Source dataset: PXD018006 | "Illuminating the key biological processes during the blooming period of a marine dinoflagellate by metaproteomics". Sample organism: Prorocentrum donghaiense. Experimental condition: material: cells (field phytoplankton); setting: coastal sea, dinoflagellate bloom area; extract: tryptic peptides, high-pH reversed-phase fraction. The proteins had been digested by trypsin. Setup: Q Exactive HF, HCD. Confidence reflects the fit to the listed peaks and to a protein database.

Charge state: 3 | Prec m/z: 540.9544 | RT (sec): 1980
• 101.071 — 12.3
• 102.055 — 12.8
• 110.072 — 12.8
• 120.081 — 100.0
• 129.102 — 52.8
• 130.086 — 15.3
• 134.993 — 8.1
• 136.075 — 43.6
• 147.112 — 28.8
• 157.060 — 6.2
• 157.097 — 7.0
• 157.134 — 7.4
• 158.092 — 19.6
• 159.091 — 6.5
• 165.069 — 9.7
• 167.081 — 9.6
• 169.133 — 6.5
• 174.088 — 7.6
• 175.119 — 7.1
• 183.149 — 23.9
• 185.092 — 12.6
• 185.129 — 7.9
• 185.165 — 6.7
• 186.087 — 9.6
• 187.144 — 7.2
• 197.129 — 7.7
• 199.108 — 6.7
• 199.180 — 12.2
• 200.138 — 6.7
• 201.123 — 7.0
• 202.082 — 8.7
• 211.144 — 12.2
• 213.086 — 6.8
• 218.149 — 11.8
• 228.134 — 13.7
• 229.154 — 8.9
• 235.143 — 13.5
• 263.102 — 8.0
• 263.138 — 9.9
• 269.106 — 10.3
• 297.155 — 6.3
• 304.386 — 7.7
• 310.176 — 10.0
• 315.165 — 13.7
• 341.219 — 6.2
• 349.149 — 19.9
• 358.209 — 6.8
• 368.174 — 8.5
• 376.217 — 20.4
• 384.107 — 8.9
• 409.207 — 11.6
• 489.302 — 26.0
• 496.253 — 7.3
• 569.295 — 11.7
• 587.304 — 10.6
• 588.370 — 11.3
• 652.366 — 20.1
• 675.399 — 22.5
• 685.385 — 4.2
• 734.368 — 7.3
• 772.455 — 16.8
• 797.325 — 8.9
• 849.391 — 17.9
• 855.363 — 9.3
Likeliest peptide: KLDETFDPSVLGTAK (confidence 99%)
Modified residues: none
Molecular formula: C72H117N17O25
Precursor mass error: +0.4 ppm
Observed mass: 1619.841 Da
Order not fixed by the main ion series: K1-T5, G12-T13
Fragment annotation:
147.112: y1
218.149: y2
376.217: y4
489.302: y5
588.370: y6
675.399: y7
772.455: y8
587.304: b5
734.368: b6
849.391: b7
129.102: y1-H2O
130.086: y1-NH3
200.138: y2-H2O
201.123: y2-NH3
358.209: y4-H2O
569.295: b5-H2O
102.055: immonium E
120.081: immonium F